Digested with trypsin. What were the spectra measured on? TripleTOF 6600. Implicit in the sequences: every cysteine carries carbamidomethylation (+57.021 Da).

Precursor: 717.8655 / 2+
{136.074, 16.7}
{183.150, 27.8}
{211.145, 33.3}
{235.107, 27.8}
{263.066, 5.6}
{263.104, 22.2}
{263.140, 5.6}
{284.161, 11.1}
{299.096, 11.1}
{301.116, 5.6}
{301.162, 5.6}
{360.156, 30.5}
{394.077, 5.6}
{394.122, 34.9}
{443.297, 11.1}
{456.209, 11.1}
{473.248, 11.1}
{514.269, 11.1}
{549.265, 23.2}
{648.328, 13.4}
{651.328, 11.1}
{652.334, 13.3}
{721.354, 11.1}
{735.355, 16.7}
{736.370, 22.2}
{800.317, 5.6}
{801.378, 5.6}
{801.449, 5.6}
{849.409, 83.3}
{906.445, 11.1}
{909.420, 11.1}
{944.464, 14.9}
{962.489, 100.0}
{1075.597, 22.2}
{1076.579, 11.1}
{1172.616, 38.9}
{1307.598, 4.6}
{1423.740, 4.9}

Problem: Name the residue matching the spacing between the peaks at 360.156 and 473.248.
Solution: Delta = 113.092; match: leucine or isoleucine (L/I) (residue mass 113.084).

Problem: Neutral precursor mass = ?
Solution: Neutral mass: 1433.716 Da; formula: (m/z − 1.00728) × 2.

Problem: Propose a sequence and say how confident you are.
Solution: DFPLLNSVSESAR 99%

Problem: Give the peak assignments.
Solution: internal PL-CO (183.150) | internal PL (211.145) | a(2) (235.107) | b(2) (263.104) | b(3) (360.156) | b(4) (473.248) | y(5) (549.265) | y(6) (648.328) | y(7) (735.355) | y(8) (849.409) | y(9)-H2O (944.464) | y(9) (962.489) | y(11) (1172.616)

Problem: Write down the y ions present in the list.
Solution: y5, y6, y7, y8, y9 and y11.

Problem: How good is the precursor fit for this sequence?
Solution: Expected m/z 717.8648; deviation +1.0 ppm.